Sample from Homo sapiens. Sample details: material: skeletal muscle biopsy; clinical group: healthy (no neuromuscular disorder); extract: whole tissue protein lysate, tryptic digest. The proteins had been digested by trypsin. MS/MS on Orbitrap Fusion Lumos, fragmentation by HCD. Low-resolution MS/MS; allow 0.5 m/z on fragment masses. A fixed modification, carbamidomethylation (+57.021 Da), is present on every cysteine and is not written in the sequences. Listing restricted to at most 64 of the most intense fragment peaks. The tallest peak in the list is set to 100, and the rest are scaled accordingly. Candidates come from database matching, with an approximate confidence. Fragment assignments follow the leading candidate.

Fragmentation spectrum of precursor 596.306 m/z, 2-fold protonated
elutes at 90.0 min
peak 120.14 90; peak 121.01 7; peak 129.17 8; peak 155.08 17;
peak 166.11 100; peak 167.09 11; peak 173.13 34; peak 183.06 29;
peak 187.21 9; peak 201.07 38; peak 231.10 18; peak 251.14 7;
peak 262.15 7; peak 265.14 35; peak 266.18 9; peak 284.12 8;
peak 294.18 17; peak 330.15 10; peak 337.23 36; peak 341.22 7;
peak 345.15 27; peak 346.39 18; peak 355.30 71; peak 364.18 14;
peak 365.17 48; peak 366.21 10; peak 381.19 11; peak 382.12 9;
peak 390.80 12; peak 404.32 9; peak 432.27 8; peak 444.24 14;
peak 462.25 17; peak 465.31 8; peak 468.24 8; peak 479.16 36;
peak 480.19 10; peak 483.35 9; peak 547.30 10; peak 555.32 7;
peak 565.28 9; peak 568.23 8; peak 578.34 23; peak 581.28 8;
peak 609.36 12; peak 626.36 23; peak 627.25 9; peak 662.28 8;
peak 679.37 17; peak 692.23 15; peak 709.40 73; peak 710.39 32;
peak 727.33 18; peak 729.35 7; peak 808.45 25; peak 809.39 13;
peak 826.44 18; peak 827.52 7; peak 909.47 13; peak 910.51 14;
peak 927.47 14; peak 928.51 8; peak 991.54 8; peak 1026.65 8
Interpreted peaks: Imm-F 120.14, y(1) 166.11, a(2) 173.13, b(2)-18 183.06, b(2) 201.07, y(2) 265.14, b(4)-18 337.23, b(4) 355.30, y(3) 366.21, b(6)-18 547.30, b(6) 565.28, y(5)-18 609.36, b(7)-17 662.28, b(7) 679.37, b(8)-18 808.45, b(8) 826.44, b(8)+i 827.52, b(9)-18 909.47, b(9)-17 910.51, b(9) 927.47, b(9)+i 928.51, y(9) 991.54, b(10) 1026.65
Shortlist: {"EAPGPINFTVF": "99%"}
Modified residues: none
Molecular formula: C57H82N12O16
Bonds covered: 7 of 10
Termini: one end was not made by the enzyme